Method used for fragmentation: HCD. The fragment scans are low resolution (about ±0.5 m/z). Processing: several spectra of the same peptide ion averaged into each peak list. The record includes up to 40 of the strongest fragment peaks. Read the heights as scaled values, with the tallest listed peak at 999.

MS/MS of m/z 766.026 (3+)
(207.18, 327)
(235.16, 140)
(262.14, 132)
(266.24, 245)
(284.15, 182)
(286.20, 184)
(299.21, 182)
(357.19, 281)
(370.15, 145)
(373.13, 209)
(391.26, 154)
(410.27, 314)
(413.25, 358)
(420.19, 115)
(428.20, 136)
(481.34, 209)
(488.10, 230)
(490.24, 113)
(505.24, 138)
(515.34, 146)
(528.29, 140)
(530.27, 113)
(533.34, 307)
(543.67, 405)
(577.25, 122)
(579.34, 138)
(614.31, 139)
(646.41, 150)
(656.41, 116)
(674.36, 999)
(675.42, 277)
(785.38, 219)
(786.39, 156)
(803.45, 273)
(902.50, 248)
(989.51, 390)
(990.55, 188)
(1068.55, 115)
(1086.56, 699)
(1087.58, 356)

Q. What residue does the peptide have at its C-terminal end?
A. Lysine, K.

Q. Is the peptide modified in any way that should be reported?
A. Yes, it bears carbamidomethylation on C8.

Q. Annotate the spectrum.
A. 207.18 (a2) | 235.16 (b2) | 262.14 (y2) | 373.13 (y3-H2O) | 391.26 (y3) | 420.19 (b5) | 490.24 (y4) | 515.34 (b6-H2O) | 533.34 (b6) | 543.67 (y10++) | 577.25 (y5) | 646.41 (b7) | 656.41 (y6-H2O) | 674.36 (y6) | 675.42 (y6 isotope) | 785.38 (y7-H2O) | 803.45 (y7) | 902.50 (y8) | 989.51 (y9) | 990.55 (y9 isotope) | 1068.55 (y10-H2O) | 1086.56 (y10) | 1087.58 (y10 isotope)

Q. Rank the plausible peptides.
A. AYGGALIC[Carbamidomethyl]DSTTPSVEPSVEDK (very high, 99%)

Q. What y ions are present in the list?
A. y2, y3, y4, y5, y6, y7, y8, y9 and y10.

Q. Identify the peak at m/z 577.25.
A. The peak at m/z 577.25 is the ion y5, which here means the last 5 residues (SVEDK), charge 1+.